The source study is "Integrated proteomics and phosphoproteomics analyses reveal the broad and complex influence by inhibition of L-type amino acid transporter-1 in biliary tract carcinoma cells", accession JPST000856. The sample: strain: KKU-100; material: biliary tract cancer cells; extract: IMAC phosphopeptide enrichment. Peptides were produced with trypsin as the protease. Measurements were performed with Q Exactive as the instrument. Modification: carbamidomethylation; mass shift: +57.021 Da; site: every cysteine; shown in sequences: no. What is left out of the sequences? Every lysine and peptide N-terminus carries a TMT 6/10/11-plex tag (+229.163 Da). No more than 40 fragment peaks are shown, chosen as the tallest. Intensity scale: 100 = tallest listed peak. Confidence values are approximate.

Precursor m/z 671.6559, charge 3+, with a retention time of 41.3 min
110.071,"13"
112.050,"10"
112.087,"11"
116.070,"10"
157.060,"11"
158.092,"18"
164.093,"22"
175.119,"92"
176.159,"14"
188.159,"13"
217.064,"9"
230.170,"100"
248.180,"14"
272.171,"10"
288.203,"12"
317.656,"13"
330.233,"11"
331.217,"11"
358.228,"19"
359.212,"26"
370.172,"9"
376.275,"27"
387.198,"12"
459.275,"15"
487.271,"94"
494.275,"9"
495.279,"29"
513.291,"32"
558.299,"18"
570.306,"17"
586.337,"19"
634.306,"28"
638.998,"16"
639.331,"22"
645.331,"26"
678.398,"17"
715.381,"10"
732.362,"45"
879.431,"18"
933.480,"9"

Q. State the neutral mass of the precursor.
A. It comes to 2011.946 Da, via (m/z − 1.00728) × 3.

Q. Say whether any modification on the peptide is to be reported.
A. Yes, it carries phosphorylation on S5.

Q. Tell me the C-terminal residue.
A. R = arginine.

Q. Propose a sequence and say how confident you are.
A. QEVES(ph)EEEKPDR
P(correct): 0.99

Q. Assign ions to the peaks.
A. 112.09 is Imm-R-NH3, 158.09 is y1-NH3, 175.12 is y1, 230.17 is cleaved tag, 330.23 is a1, 358.23 is b1, 370.17 is y3-NH3, 387.20 is y3, 459.28 is a2, 487.27 is b2, 586.34 is b3, 639.00 is precursor-H3PO4(3+), 639.33 is precursor-H3PO4(3+) 13C, 715.38 is b4

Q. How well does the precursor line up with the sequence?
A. We calculate m/z 671.6575, so the error is -2.3 ppm.

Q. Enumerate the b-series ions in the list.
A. b1, b2, b3 and b4.

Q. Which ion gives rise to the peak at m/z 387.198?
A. The peak at m/z 387.198 is assigned to y3, which represents the last 3 residues (PDR), charge 1+.

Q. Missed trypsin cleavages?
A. None were missed.